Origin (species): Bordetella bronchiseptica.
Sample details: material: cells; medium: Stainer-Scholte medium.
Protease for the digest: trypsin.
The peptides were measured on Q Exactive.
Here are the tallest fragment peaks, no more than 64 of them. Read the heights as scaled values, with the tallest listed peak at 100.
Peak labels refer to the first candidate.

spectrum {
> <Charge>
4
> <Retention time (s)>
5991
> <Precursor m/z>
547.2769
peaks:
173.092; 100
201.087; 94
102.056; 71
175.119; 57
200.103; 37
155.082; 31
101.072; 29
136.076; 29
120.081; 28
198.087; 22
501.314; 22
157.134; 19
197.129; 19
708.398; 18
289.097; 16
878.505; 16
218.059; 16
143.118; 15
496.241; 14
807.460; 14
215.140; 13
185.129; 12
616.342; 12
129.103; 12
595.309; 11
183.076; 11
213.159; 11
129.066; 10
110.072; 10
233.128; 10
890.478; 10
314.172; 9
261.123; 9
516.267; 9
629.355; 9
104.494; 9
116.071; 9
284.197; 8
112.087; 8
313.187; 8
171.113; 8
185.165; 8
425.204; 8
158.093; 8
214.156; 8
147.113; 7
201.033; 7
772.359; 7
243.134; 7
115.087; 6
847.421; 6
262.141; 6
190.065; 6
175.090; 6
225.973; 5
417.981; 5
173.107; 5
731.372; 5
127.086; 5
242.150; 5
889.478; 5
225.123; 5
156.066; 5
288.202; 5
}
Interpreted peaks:
175.119 → y1 +R
288.202 → y2 +L
501.314 → y4 +NV
616.342 → y5 +D
731.372 → y6 +D
201.087 → b2 +AE
314.172 → b3 +I
158.093 → y1-NH3
772.359 → y13-NH3 2+
183.076 → b2-H2O
496.241 → b5-NH3
173.092 → a2
313.187 → IAQ internal
101.072 → imm(Q)
102.056 → imm(E)
112.087 → imm(R-NH3)
Sequence: AEIAQIESGERDRDDNVLR (90%)
PTMs: none; Monoisotopic mass: 2185.0723 Da; Precursor mass error: +2.8 ppm; Matched intensity: 45%; Bonds covered: 7 of 18; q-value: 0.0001; From protein: Glycine dehydrogenase (decarboxylating) (gcvP, Q7WP29); Protein positions: 874-892; Observed mass: 2185.078 Da; Order not fixed by the main ion series: A1-E2, A4-R13, N16-V17